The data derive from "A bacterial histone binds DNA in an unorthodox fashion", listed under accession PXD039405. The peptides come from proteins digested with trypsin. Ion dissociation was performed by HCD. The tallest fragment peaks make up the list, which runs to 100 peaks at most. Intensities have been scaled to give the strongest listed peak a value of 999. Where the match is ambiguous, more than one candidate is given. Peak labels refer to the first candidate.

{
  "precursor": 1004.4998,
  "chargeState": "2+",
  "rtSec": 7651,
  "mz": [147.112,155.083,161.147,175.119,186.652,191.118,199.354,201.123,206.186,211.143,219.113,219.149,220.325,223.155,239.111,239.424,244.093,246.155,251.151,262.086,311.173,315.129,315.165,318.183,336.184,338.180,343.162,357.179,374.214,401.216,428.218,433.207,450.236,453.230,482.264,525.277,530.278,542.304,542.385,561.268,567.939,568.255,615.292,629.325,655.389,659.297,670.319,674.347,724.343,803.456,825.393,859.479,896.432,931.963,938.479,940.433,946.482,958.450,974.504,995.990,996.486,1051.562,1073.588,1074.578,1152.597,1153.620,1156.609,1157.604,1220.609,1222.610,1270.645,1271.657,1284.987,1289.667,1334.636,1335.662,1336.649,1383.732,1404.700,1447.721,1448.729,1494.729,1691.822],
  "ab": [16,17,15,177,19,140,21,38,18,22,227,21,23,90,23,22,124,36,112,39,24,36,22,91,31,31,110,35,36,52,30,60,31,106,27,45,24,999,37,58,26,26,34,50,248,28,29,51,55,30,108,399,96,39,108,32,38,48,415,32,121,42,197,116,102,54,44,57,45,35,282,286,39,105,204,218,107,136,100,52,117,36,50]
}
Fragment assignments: 175.12: y1, 246.16: y2, 374.21: y3, 542.30: y5, 655.39: y6, 859.48: y8, 974.50: y9, 1073.59: y10, 1220.61: y11, 1334.64: y12, 1447.72: y13, 219.11: b2, 318.18: b3, 433.21: b4, 561.27: b5, 674.35: b6, 525.28: y5-NH3, 1156.61: y11-CH4SO, 1270.65: y12-CH4SO, 1383.73: y13-CH4SO, 191.12: a2, 995.99: prec-NH3(2+), 211.14: int. LP, 244.09: int. DQ, 262.09: int. NM[Oxidation], 343.16: int. VDQ, 357.18: int. DQI, 1157.60: y11-CH4SO iso1, 1271.66: y12-CH4SO iso1
Proposed peptides:
#1 AFVDQINM[Oxidation]VDGFLPAQAR [almost certain, 99%]
Monoisotopic mass: 2006.9884 Da
Share of listed intensity explained: 62%
Cleavages seen: 14 of 17
From protein: Uncharacterized protein (Bd2696, Q6MJS3)
Position in protein: 80-97
Species: Bdellovibrio bacteriovorus
Precursor neutral mass: 2006.985 Da
Residues the ladder does not order: A1-F2, G11-F12, P14-A15